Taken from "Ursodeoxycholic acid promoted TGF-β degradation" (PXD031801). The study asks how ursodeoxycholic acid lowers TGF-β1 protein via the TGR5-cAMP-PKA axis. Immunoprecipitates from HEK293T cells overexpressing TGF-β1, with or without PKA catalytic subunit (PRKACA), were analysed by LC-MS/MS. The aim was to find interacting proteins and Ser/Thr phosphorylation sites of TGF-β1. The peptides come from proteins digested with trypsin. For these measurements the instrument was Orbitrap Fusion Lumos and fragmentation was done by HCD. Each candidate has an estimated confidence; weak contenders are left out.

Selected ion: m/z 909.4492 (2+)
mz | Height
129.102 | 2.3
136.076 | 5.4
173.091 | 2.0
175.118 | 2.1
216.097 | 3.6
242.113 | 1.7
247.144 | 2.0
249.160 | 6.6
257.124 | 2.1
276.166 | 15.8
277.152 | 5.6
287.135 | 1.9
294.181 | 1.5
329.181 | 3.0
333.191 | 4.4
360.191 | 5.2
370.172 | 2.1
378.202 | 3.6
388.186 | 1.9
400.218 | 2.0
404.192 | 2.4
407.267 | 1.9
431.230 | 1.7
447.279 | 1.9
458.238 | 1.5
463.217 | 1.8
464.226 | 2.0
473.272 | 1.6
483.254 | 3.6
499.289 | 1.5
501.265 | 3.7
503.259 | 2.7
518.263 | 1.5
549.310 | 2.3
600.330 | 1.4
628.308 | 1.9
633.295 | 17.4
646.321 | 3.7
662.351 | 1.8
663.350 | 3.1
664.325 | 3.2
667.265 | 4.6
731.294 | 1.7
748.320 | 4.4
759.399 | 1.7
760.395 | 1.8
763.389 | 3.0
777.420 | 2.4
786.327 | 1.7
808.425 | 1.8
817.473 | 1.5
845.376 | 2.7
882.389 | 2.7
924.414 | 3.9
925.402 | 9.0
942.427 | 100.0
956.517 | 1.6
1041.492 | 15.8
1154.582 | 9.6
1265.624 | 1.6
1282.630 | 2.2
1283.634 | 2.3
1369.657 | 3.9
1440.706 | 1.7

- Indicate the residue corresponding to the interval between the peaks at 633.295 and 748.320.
  The spacing of 115.025 matches aspartate (D), whose residue mass is 115.027.

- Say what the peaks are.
  136.08 is imm Y, 173.09 is int(TA), 175.12 is y1, 216.10 is int(SQ), 249.16 is a2, 276.17 is y2, 277.15 is b2, 287.14 is int(ASQ), 294.18 is int(VPP), 329.18 is int(SQL), 360.19 is b3-H2O, 378.20 is b3, 400.22 is int(ASQL), 407.27 is int(LVPP), 431.23 is b4-H2O, 518.26 is b5-H2O, 633.30 is y5, 646.32 is b6-H2O, 664.33 is b6, 667.27 is int(PPDNQD), 731.29 is y6-NH3, 748.32 is y6, 759.40 is b7-H2O, 760.40 is b7-NH3, 777.42 is b7, 845.38 is y7, 924.41 is y8-H2O, 925.40 is y8-NH3, 942.43 is y8, 956.52 is b9-NH3, 1041.49 is y9, 1154.58 is y10, 1265.62 is y11-NH3, 1282.63 is y11, 1283.63 is y11 isotope, 1369.66 is y12, 1440.71 is y13

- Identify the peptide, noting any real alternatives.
    YLTASQLVPPDNQDTR: 0.90

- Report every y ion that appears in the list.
  y1, y2, y5, y6, y7, y8, y9, y10, y11, y12 and y13.

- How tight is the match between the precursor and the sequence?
  The calculated m/z equals 909.4550; accordingly, the error equals -6.4 ppm.

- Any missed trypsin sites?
  None.